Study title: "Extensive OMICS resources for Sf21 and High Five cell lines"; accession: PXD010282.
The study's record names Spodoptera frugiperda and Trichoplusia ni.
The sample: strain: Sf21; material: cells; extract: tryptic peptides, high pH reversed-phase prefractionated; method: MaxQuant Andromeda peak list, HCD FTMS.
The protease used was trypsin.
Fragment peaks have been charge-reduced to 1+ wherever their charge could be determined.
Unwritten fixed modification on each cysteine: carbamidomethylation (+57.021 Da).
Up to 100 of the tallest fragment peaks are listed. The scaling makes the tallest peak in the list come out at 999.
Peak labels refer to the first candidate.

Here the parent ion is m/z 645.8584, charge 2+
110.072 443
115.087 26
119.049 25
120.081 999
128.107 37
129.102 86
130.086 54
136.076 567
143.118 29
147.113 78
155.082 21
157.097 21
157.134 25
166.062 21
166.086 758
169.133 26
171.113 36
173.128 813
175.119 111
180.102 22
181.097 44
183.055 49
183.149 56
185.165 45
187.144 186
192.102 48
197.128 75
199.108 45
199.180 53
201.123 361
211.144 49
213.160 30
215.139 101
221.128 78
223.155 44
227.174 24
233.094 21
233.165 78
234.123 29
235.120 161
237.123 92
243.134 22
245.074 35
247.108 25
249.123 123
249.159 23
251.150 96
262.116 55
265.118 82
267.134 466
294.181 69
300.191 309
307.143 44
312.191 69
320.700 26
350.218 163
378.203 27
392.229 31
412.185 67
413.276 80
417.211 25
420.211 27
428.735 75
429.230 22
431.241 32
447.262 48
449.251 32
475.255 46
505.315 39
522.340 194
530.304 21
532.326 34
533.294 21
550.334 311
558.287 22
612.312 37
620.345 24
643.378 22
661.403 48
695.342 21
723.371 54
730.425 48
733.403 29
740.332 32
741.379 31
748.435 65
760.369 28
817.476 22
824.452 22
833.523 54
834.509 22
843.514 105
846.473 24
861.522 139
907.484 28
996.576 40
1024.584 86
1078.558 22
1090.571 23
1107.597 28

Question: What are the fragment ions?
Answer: 166.086 (y1) | 267.134 (y2) | 741.379 (y6) | 201.123 (b2) | 300.191 (b3) | 413.276 (b4) | 550.334 (b5) | 748.435 (b7) | 861.522 (b8) | 1024.584 (b9) | 249.123 (y2-H2O) | 412.185 (y3-H2O) | 723.371 (y6-H2O) | 532.326 (b5-H2O) | 730.425 (b7-H2O) | 843.514 (b8-H2O) | 173.128 (a2) | 522.340 (a5) | 833.523 (a8) | 171.113 (internal-PT-CO) | 181.097 (internal-PT-H2O) | 185.165 (internal-IV-CO) | 187.144 (internal-TL-CO) | 197.128 (internal-TL-H2O) | 199.108 (internal-PT) | 213.160 (internal-IV) | 215.139 (internal-TL) | 223.155 (internal-IH-CO) | 235.120 (internal-HP) | 237.123 (internal-YT-CO) | 247.108 (internal-YT-H2O) | 251.150 (internal-IH) | 265.118 (internal-YT) | 294.181 (internal-PTL-H2O) | 312.191 (internal-PTL) | 350.218 (internal-VIH) | 378.203 (internal-TLY) | 449.251 (internal-IHPT) | 475.255 (internal-PTLY) | 110.072 (immonium H) | 120.081 (immonium F) | 136.076 (immonium Y)

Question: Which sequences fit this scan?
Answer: SIVIHPTLYTF
Match confidence: 99%

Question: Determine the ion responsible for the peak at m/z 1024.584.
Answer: That's b9 at m/z 1024.584, in other words the first 9 residues (SIVIHPTLY), charge 1+.

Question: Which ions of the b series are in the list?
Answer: b2, b3, b4, b5, b7, b8 and b9.

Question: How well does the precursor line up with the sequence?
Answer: The expected m/z is 645.8583, making the error +0.2 ppm.

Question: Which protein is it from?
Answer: Pleiotropic regulator 1 (LOC118276156, A0A9R0ECG8, Spodoptera frugiperda), residues 328 to 338.